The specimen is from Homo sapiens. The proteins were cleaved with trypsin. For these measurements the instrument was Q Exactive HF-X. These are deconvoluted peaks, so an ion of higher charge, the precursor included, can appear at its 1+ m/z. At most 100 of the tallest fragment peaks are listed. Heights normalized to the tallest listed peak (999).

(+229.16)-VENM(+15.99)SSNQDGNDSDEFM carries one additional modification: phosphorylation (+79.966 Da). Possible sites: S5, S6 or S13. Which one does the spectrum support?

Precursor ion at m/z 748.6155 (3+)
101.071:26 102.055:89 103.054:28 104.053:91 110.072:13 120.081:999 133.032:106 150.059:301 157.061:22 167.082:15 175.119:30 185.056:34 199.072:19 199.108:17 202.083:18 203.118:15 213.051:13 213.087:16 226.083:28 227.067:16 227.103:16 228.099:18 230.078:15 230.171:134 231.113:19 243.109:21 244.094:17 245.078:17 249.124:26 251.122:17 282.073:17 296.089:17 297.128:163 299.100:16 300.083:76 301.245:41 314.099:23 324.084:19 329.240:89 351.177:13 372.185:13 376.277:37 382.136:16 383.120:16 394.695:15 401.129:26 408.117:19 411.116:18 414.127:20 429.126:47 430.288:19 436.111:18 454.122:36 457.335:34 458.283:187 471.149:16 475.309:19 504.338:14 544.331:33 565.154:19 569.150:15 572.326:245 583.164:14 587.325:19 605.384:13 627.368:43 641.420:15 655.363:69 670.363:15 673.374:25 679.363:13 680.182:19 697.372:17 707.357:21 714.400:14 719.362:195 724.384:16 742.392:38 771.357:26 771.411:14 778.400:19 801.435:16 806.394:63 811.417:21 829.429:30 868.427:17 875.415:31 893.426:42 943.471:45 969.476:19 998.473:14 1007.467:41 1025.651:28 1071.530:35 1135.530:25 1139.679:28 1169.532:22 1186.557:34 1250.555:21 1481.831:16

So it is S13: (+229.16)-VENM(+15.99)SSNQDGNDS(+79.97)DEFM. Checked against b6 at 893.426, b7 at 1007.467 and b8 at 1135.530: S13 fits, no fit for S6. Checked against b5 at 806.394, b6 at 893.426 and b7 at 1007.467: S13 fits, no fit for S5.

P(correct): 0.99
Peak labels: 101.071: Imm-Q; 102.055: Imm-E; 104.053: Imm-M; 120.081: Imm-F; 150.059: y1; 202.083: internal-SN; 226.083: internal-EN-H2O; 227.067: internal-DE-H2O; 230.078: internal-ND; 230.171: cleaved tag; 243.109: internal-NQ; 244.094: internal-EN; 245.078: internal-DE; 297.128: y2; 301.245: a1; 329.240: b1; 430.288: a2; 458.283: b2; 544.331: a3; 572.326: b3; 655.363: b4-CH4SO; 719.362: b4; 742.392: b5-CH4SO; 778.400: a5; 806.394: b5; 829.429: b6-CH4SO; 875.415: b6-H2O; 893.426: b6; 943.471: b7-CH4SO; 1007.467: b7; 1071.530: b8-CH4SO; 1135.530: b8; 1186.557: b9-CH4SO; 1250.555: b9